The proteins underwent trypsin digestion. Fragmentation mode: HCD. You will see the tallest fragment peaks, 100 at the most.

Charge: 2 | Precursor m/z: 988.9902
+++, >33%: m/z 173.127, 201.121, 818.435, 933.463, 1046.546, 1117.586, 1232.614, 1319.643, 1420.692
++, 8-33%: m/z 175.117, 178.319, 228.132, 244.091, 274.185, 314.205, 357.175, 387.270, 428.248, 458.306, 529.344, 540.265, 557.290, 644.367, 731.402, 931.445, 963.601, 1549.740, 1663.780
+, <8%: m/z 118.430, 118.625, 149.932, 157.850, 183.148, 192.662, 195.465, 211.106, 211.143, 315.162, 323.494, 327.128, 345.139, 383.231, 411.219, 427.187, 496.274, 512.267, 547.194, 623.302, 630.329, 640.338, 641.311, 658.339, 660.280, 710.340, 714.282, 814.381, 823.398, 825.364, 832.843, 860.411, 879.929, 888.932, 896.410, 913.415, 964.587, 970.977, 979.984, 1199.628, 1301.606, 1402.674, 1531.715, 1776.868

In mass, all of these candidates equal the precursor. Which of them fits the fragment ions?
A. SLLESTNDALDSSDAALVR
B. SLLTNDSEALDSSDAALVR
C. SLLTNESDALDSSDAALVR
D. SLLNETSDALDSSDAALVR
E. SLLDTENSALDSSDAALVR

D: SLLNETSDALDSSDAALVR.

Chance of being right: 0.99
Peak annotations: a2 = 173.127 | y1 = 175.117 | b2 = 201.121 | int. LN = 228.132 | int. NE = 244.091 | y2 = 274.185 | b3 = 314.205 | int. NET-H2O = 327.128 | int. NET = 345.139 | int. LNE = 357.175 | y3 = 387.270 | b4-NH3 = 411.219 | b4 = 428.248 | y4 = 458.306 | y5 = 529.344 | b5-NH3 = 540.265 | b5 = 557.290 | b6-H2O = 640.338 | b6-NH3 = 641.311 | y6 = 644.367 | b6 = 658.339 | y7 = 731.402 | y8 = 818.435 | y16-H2O++ = 823.398 | b8 = 860.411 | y17-H2O++ = 879.929 | y17++ = 888.932 | b9-H2O = 913.415 | b9 = 931.445 | y9 = 933.463 | precursor-H2O++ = 979.984 | y10 = 1046.546 | y11 = 1117.586 | y12 = 1232.614 | y13 = 1319.643 | y14-H2O = 1402.674 | y14 = 1420.692 | y15-H2O = 1531.715 | y15 = 1549.740 | y16 = 1663.780 | y17 = 1776.868